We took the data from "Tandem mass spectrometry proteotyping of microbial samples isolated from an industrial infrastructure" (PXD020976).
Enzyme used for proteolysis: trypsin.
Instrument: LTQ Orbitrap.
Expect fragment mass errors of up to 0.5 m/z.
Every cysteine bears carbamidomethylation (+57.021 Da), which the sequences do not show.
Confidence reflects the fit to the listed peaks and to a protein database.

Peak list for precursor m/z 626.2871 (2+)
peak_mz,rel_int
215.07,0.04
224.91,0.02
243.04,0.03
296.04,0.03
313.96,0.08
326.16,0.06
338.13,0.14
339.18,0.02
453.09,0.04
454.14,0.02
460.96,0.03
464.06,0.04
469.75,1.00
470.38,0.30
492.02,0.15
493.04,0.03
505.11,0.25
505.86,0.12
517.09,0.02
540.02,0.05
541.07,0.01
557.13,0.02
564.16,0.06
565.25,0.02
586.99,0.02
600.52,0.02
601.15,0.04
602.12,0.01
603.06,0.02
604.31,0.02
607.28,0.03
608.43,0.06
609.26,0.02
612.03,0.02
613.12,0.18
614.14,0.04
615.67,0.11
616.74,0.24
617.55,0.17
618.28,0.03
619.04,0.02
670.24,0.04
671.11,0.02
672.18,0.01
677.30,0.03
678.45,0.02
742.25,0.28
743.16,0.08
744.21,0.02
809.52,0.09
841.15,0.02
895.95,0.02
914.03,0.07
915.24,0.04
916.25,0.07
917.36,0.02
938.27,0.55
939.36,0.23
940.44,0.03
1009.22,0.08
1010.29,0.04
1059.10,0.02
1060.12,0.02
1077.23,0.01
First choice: ELAPVECDYR
Reliability: 99%
Mods: only the fixed ones
Molecular formula: C53H82N14O19S
Backbone bonds with an ion: 6 of 9
Observed mass: 1250.560 Da
Annotation: 469.75 = y7++; 938.27 = y7; 742.25 = y5; 505.11 = y8++; 939.36 = y7 M+1; 613.12 = y4; 492.02 = b5-H2O; 338.13 = y2; 743.16 = y5 M+1; 1009.22 = y8; 313.96 = b3; 614.14 = y4 M+1; 453.09 = y3; 1010.29 = y8 M+1; 215.07 = a2; 243.04 = b2; 296.04 = b3-H2O; 493.04 = b5-H2O M+1